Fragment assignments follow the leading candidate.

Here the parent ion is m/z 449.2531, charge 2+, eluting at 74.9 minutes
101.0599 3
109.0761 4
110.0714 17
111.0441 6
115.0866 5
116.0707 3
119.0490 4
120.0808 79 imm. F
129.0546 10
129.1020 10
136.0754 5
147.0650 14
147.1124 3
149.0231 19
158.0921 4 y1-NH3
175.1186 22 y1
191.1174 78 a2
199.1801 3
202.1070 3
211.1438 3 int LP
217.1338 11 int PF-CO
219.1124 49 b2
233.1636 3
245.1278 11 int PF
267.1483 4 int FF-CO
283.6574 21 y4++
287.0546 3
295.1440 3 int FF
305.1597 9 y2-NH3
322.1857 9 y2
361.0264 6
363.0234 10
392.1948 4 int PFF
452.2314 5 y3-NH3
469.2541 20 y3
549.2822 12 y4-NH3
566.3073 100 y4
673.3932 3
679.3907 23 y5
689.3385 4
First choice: AFLPFFR (99%)
Precursor error: +0.9 ppm
Cleavages seen: 5 of 6
Neutral mass: 896.492 Da

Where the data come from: Organism: Drosophila melanogaster. Protein digestion was performed with trypsin. Which instrument and fragmentation? Q Exactive and HCD.